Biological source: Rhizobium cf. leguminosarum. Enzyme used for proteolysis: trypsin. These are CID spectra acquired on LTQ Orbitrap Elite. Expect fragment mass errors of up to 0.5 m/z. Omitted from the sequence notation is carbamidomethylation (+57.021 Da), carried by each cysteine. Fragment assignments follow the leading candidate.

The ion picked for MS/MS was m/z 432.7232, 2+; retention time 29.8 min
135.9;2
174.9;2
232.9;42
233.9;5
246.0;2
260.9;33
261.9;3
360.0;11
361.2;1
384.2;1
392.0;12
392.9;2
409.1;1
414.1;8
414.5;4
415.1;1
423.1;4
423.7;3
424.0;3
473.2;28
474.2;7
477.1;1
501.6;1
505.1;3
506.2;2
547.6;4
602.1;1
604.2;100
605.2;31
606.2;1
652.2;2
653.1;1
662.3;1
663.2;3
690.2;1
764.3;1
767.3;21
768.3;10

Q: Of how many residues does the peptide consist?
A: 7 amino acid residues.

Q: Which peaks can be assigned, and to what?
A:
y2 +AR	246.0
y3 +N	360.0
y4 +L	473.2
y5 +M	604.2
y6 +Y	767.3
b2 +PY	260.9
b3 +M	392.0
b4 +L	505.1
b6 +NA	690.2
a2	232.9
precursor-H2O²⁺	423.7
imm. Y	135.9
y3 iso1	361.2
b3 iso1	392.9
y4 iso1	474.2
y5 iso1	605.2
y6 iso1	768.3

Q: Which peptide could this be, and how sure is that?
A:
- PYMLNAR (99%)

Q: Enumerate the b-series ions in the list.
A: b2, b3, b4 and b6.